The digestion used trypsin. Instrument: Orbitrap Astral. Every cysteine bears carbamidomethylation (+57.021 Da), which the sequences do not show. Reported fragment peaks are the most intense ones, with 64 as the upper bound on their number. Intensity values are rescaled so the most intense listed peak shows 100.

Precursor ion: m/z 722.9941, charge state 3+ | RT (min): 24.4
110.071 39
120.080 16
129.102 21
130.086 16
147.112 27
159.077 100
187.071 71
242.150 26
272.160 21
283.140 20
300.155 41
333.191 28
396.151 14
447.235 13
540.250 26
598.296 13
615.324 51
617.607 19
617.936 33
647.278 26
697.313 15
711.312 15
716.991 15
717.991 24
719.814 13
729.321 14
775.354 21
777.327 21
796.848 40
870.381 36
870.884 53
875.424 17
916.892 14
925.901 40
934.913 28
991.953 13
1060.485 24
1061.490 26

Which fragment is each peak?
H immonium at 110.071, F immonium at 120.080, y1-H2O at 129.102, y1-NH3 at 130.086, y1 at 147.112, a2 at 159.077, b2 at 187.071, int(LQ) at 242.150, a3 at 272.160, int(PAN) at 283.140, b3 at 300.155, y2 at 333.191, int(HEE) at 396.151, y3 at 447.235, y5-NH3 at 598.296, y5 at 615.324, b11 2+ at 647.278, precursor-H2O 3+ at 716.991, y6 at 775.354, y13 2+ at 796.848, y14 2+ at 870.381, y14 2+ isotope at 870.884, y15-NH3 2+ at 925.901, y9 at 1060.485, y9 isotope at 1061.490

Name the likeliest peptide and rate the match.
DALQFHEEHGEVCPANWK 0.99

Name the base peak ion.
m/z 159.077 is a2: the first 2 residues (DA), charge 1+, minus CO.

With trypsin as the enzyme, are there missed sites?
No, none.

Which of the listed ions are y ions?
y1, y2, y3, y5, y6, y9, y13 and y14.

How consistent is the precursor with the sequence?
Calculated m/z: 722.9936; error: +0.7 ppm.